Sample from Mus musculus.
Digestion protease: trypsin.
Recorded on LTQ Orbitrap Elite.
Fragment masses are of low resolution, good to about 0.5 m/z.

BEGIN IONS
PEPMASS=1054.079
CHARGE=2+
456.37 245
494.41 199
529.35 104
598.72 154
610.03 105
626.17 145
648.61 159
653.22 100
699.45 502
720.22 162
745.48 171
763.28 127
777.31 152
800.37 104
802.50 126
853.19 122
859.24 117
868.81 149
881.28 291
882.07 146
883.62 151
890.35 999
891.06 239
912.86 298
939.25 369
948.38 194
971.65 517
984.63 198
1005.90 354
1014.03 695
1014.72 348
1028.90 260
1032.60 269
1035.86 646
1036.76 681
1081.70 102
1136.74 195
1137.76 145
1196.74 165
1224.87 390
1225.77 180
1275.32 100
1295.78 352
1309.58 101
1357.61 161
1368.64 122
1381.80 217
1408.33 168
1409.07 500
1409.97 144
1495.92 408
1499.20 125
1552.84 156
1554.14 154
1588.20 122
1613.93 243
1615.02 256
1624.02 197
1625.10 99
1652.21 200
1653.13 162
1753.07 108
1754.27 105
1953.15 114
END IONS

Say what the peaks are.
456.37 [y4], 699.45 [y7], 883.62 [y9], 1136.74 [y12], 1613.93 [y17], 890.35 [y18²⁺], 948.38 [y19²⁺], 494.41 [b4], 745.48 [b7], 971.65 [b9], 1224.87 [b12], 1295.78 [b13], 1409.07 [b14], 1495.92 [b15], 1552.84 [b16], 1753.07 [b18], 1953.15 [b20], 939.25 [y19-H2O²⁺], 1196.74 [a12], 1624.02 [a17], 648.61 [b6 or b13²⁺], 1137.76 [y12 iso1], 1225.77 [b12 iso1], 1409.97 [b14 iso1], 1615.02 [y17 iso1]

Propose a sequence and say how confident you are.
VLDR(+10.01)PGPPEGPVAISGVTAEK(+8.01), confident

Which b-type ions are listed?
b4, b7, b9, b12, b13, b14, b15, b16, b18 and b20.

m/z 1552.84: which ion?
m/z 1552.84 = b16; the first 16 residues (VLDRPGPPEGPVAISG), charge 1+.

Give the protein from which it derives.
Titin (Ttn, A2ASS6), residues 24422 to 24442.